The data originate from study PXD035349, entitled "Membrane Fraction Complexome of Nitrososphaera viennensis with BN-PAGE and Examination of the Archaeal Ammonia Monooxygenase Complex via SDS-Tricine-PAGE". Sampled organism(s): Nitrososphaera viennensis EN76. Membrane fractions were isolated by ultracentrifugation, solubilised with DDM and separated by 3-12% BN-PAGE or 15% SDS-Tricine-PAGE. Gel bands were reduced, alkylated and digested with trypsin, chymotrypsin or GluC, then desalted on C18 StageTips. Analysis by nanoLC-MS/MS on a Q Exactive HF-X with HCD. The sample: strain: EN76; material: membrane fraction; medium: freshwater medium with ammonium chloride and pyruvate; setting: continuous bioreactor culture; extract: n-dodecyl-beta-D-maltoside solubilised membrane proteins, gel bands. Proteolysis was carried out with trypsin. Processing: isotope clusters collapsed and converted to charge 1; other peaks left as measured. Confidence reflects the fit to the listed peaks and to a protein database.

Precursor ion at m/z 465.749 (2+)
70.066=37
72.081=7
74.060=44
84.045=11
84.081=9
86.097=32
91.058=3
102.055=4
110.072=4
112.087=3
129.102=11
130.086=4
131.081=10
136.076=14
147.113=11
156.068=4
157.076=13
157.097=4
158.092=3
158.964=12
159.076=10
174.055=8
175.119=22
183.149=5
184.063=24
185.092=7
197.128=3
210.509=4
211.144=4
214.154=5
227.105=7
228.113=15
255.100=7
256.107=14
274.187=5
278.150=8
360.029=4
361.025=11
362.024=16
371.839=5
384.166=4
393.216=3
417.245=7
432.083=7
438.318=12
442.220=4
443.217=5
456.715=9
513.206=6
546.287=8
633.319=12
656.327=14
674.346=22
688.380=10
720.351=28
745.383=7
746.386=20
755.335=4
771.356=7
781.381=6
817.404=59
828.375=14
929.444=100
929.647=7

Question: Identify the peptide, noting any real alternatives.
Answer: LPSTEEVR (high)

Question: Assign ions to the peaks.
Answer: 70.066 -> immonium P | 72.081 -> immonium V | 74.060 -> immonium T | 84.045 -> immonium E-H2O | 86.097 -> immonium L/I | 102.055 -> immonium E | 112.087 -> immonium R-NH3 | 158.092 -> y1-NH3 | 175.119 -> y1 | 183.149 -> a2 | 211.144 -> b2 | 274.187 -> y2 | 633.319 -> y5 | 720.351 -> y6 | 817.404 -> y7

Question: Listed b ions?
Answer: b2.

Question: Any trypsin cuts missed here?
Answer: The peptide contains none.

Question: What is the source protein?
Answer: Uncharacterized protein (NVIE_002990, A0A060HFY2), residues 22 to 29.

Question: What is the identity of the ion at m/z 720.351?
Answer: The identity of the m/z 720.351 peak is y6: the last 6 residues (STEEVR), charge 1+.